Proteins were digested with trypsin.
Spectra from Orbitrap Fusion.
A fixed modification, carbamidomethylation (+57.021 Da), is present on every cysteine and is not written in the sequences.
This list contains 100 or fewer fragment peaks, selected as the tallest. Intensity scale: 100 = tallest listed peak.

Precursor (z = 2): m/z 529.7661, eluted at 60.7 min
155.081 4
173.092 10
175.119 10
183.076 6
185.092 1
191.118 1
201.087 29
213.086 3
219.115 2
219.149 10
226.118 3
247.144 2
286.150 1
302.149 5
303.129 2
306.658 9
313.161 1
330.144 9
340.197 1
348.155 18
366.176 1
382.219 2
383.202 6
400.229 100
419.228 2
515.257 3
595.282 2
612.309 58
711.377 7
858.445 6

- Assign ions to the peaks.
  * 175.119 = y1+ +R
* 400.229 = y3+ +PQ
* 515.257 = y4+ +D
* 612.309 = y5+ +P
* 306.658 = y5++
* 711.377 = y6+ +V
* 858.445 = y7+ +F
* 201.087 = b2+ +EA
* 348.155 = b3+ +F
* 286.150 = y2-NH3+
* 382.219 = y3-H2O+
* 383.202 = y3-NH3+
* 595.282 = y5-NH3+
* 183.076 = b2-H2O+
* 330.144 = b3-H2O+
* 173.092 = a2+
* 185.092 = int. PD-CO
* 213.086 = int. PD
* 219.149 = int. FV-CO
* 226.118 = int. PQ
* 247.144 = int. FV

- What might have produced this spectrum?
  EAFVPDPQR (confidence 99%)

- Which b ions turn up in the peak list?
  b2 and b3.

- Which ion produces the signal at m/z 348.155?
  Ion b3+ is the peak at m/z 348.155: the first 3 residues (EAF), charge 1+.